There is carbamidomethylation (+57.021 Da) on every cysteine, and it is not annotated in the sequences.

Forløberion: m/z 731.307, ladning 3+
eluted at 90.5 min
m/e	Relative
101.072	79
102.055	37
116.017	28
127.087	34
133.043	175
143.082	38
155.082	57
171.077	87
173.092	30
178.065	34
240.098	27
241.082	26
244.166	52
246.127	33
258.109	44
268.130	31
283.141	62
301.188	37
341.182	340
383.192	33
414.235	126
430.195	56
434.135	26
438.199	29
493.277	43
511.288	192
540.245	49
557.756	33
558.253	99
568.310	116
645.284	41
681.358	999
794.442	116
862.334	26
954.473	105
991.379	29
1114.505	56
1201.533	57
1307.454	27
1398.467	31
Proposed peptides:
  ATQEGASGCESCCLP(+15.99)GPP(+15.99)GPK | 90%
Mods: oxidation on P15 and oxidation on P18
Chemical formula: C86H138N26O35S3
Calculated monoisotopic mass: 2190.8980 Da
Intensity explained: 93%
Organism: Brugia malayi
Stretches of unproven order: A1-T2, Q3-E4, G5-A6, G8-C9, P20-K21
Assigned peaks:
101.072 Q immonium
102.055 E immonium
133.043 C(cam) immonium
143.082 P(+15.99)G-CO internal
155.082 b2-H2O
171.077 P(+15.99)G internal
173.092 b2
240.098 QE-H2O internal
244.166 y2
258.109 QE internal
268.130 P(+15.99)GP internal
283.141 b3-H2O
301.188 y3
341.182 y7++
414.235 y4
430.195 b4
434.135 SGCE internal
438.199 P(+15.99)GPP(+15.99)G internal
511.288 y5
540.245 b6-H2O
557.756 y10++
558.253 b6
568.310 y6
645.284 b7
681.358 y7
794.442 y8
862.334 b9
954.473 y9
991.379 b10
1114.505 y10
1201.533 y11
1398.467 b13

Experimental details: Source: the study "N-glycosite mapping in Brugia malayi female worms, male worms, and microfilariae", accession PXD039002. The specimen is from Brugia malayi. Recorded for this sample: material: whole worms; time: adult male; treatment: PNGase F deglycosylation in 18O water; extract: total tryptic peptides (no enrichment). Digestion: trypsin. The instrument was Q Exactive.